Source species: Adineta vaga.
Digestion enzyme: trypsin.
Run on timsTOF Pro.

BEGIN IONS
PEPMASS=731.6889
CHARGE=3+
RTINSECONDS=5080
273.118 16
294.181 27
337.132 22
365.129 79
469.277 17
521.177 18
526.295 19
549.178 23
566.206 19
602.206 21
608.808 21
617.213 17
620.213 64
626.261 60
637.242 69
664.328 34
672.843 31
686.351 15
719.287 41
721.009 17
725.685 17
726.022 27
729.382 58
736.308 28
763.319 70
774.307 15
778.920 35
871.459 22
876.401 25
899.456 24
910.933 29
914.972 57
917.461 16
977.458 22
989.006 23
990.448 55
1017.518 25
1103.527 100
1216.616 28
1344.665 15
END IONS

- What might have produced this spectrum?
  C(cam)GFSNAVLQILNLHGC(cam)DFK
How sure: confident, 99%
Alternatives: none

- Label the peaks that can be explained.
  internal SNA	273.12
y2	294.18
a3	337.13
b3	365.13
internal QILN	469.28
b5-NH3	549.18
b5	566.21
y10++	608.81
b6-NH3	620.21
y5	626.26
b6	637.24
y11-NH3++	664.33
y11++	672.84
b7-NH3	719.29
parent-H2O+++	725.69
parent-NH3+++	726.02
y12++	729.38
b7	736.31
y6	763.32
y13++	778.92
y15++	871.46
y7	876.40
y16++	914.97
b9	977.46
y8	990.45
y9	1103.53
y10	1216.62
y11	1344.67

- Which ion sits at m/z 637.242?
  The ion b6 accounts for m/z 637.242: the first 6 residues (CGFSNA), charge 1+.

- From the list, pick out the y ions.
  y2, y5, y6, y7, y8, y9, y10, y11, y12, y13, y15 and y16.